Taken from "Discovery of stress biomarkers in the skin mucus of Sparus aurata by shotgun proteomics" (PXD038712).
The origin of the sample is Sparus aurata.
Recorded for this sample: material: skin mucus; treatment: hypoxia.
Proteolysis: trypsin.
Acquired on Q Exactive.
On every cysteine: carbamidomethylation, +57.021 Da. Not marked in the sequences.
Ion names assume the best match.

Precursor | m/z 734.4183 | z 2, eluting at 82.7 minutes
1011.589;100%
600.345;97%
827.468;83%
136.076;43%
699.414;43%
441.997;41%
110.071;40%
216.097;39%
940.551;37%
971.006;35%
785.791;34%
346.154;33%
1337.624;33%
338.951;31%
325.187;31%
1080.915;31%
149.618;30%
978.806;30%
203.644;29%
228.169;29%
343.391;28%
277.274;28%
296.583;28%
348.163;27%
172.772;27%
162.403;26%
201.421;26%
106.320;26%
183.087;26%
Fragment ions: y10+ (1011.589); y6+ (600.345); y8+ (827.468); y7+ (699.414); b2+ (216.097); y9+ (940.551); internal QVP (325.187)
Possible peptides:
  NTLQALQVPSAGLR, 90%
Monoisotopic mass: 1466.8205 Da
Precursor mass error: +1.0 ppm
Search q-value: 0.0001
Protein match: IQ motif containing GTPase activating protein 2 (IQGAP2, A0A671TM12)
Location: 650-663